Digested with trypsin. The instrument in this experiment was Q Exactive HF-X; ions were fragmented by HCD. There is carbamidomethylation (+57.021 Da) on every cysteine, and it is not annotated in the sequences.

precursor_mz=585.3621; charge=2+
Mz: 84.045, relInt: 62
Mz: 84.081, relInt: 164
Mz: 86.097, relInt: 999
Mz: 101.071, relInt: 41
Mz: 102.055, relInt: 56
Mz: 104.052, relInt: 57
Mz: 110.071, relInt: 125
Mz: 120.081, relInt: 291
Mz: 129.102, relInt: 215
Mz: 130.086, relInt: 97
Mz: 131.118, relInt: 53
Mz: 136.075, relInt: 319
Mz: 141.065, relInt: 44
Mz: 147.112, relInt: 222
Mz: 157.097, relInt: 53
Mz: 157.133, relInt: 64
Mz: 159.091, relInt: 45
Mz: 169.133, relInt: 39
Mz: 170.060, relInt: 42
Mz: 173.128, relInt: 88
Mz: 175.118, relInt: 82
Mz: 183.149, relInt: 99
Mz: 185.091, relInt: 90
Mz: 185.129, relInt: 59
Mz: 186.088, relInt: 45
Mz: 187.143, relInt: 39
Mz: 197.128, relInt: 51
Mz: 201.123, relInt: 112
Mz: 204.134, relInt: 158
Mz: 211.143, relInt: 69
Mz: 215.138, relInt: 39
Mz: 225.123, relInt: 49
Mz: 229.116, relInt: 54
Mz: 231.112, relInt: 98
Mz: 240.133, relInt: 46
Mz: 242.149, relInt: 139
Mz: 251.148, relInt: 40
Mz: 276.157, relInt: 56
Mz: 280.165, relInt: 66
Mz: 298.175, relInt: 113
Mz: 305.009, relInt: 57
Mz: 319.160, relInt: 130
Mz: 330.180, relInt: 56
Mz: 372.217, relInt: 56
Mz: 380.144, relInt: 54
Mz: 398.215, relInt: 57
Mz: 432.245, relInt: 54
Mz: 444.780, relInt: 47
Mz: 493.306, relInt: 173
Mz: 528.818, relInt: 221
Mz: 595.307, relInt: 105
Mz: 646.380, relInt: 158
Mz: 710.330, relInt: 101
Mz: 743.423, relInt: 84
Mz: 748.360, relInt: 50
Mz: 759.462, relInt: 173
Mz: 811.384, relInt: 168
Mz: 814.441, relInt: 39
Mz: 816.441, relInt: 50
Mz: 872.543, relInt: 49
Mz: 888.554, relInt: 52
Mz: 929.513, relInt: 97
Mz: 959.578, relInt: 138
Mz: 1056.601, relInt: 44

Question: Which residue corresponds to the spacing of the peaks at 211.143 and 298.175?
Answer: Taking the difference yields 87.032, in agreement with serine (S), residue mass 87.032.

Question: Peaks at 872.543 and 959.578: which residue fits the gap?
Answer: The two peaks differ by 87.035; this matches serine (S), residue mass 87.032.

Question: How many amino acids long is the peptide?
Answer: Number of residues: 11.

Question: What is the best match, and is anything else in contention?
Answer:
1) LPSILGTVIEK, 99%

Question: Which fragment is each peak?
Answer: y1 = 147.112, y2 = 276.157, y6 = 646.380, y7 = 759.462, y8 = 872.543, y9 = 959.578, y10^2 = 528.818, b2 = 211.143, b3 = 298.175, y1-18 = 129.102, y1-17 = 130.086, y3-17 = 372.217, b3-18 = 280.165, a2 = 183.149, immonium E-18 = 84.045, immonium K-17 = 84.081, immonium L/I = 86.097, immonium E = 102.055

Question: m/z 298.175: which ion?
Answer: The ion b3 accounts for m/z 298.175: the first 3 residues (LPS), charge 1+.

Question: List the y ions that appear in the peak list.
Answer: y1, y2, y6, y7, y8, y9 and y10.

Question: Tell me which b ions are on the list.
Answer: b2 and b3.

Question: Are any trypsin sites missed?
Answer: No missed sites.